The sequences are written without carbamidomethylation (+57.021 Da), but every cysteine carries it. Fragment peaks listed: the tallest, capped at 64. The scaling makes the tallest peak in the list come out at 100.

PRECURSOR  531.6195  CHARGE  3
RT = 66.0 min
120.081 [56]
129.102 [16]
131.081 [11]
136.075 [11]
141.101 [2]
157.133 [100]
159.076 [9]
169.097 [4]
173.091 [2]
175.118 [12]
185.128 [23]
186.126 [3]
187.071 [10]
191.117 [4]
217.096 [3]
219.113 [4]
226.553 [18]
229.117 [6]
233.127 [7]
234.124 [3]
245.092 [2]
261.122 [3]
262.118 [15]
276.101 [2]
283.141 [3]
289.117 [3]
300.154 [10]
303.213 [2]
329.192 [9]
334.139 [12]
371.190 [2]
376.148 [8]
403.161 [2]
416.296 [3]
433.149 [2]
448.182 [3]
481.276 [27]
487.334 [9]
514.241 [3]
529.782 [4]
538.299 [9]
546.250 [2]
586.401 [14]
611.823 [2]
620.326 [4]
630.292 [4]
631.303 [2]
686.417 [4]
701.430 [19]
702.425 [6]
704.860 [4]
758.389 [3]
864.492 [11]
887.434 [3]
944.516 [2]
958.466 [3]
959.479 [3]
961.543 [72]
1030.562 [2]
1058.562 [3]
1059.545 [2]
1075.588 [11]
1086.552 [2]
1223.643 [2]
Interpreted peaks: [(175.118, "y1 +R"), (303.213, "y2 +K"), (416.296, "y3 +I"), (487.334, "y4 +A"), (586.401, "y5 +V"), (701.430, "y6 +D"), (864.492, "y7 +Y"), (961.543, "y8 +P"), (481.276, "y8^2"), (1075.588, "y9 +N"), (538.299, "y9^2"), (704.860, "y12^2 +DAF"), (185.128, "b2 +AI"), (300.154, "b3 +D"), (371.190, "b4 +A"), (944.516, "y8-NH3"), (1058.562, "y9-NH3"), (529.782, "y9-NH3^2"), (157.133, "a2"), (159.076, "int DA-CO"), (187.071, "int DA"), (191.117, "int AF-CO"), (219.113, "int AF"), (229.117, "int ID"), (233.127, "int PY-CO"), (234.124, "int FN-CO"), (261.122, "int PY"), (262.118, "int FN"), (334.139, "int DAF"), (376.148, "int PYD"), (448.182, "int DAFN"), (120.081, "imm(F)"), (136.075, "imm(Y)")]
Peptide candidates:
  AIDAFNPYDVAIKR	99%
Modified residues: none
Precursor mass error: +0.5 ppm
Intensity explained: 79%
Bond coverage: 12 of 13
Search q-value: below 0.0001
From protein: Amidohydrolase, imidazolonepropionase (Ferpe_0662, H9UB97)
Protein positions: 90-103
Protein's organism: Fervidobacterium pennivorans
Neutral mass: 1591.837 Da
Order not fixed by the main ion series: A1-I2

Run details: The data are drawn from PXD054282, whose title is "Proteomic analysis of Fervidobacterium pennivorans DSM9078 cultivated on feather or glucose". Sample origin: Fervidobacterium pennivorans DSM 9078. The sample: strain: DSM 9078; genome: CP003260. The proteins had been digested by trypsin. Acquired on Orbitrap Exploris 480.